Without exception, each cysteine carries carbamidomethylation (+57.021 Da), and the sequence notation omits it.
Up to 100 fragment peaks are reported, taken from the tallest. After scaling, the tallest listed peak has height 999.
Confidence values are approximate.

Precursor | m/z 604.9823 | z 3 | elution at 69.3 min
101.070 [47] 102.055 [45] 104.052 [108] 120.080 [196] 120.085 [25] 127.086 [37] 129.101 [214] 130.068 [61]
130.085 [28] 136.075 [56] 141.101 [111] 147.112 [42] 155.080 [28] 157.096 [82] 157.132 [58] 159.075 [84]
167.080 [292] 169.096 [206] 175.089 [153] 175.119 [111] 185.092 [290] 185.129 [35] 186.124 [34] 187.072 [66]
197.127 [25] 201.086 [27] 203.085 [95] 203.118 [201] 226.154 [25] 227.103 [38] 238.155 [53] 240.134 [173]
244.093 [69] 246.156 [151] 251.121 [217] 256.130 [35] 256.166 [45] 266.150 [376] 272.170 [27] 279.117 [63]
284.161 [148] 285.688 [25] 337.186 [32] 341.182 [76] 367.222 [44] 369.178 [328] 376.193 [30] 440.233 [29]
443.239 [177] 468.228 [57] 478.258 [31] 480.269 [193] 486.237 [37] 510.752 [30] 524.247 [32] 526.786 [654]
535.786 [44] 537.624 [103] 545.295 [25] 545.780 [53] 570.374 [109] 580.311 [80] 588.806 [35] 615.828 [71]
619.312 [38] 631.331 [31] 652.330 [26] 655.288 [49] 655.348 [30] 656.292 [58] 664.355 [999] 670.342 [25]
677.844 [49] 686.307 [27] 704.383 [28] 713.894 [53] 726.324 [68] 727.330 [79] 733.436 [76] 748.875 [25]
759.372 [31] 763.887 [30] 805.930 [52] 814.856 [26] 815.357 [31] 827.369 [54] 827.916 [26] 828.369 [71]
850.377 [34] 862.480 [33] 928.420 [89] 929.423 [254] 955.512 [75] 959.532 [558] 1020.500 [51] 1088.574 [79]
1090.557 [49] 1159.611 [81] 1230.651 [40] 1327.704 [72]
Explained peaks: {"664.36": "y12^2", "959.53": "y8", "266.15": "internal PSV-18", "369.18": "internal PAAE", "480.27": "y8^2", "240.13": "internal PAA", "175.09": "a2", "284.16": "internal PSV", "175.12": "y1", "570.37": "y5", "104.05": "immonium M", "537.62": "y15^3", "203.09": "b2", "1159.61": "y10", "580.31": "y10^2", "1088.57": "y9", "733.44": "y6", "1327.70": "y12", "615.83": "y11^2", "468.23": "b5-18", "136.08": "immonium Y", "713.89": "y13^2", "805.93": "y15^2", "102.06": "immonium E", "535.79": "y9-18^2", "367.22": "y6^2", "1230.65": "y11", "486.24": "b5", "256.13": "internal APS", "862.48": "y7", "655.35": "y12-18^2", "285.69": "y5^2"}
Candidates:
1. MAPSVPAAEPEYPKGIR	0.99
PTMs: none
Elemental formula: C81H129N21O24S
Calculated monoisotopic mass: 1811.9240 Da
Precursor mass error: +0.6 ppm
Share of listed intensity explained: 45%
Source protein: Adenylate kinase 2, mitochondrial (AK2, P54819)
Protein positions: 1-17
Residues the ladder does not order: M1-A2, P3-S4, P13-I16

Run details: The sample was taken from Homo sapiens. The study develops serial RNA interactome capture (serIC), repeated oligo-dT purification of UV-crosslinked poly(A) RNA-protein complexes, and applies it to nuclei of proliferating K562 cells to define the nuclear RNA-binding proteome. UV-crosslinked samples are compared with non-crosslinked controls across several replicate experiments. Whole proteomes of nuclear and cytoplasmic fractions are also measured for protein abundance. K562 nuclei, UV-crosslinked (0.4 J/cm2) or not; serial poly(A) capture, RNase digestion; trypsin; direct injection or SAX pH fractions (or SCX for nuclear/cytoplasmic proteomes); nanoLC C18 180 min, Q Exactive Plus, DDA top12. Sample conditions: strain: K562; material: cytoplasmic fraction; extract: total protein; method: nanoLC-MS/MS Q Exactive Plus, data-dependent. The protease used was trypsin. Ions fragmented via HCD.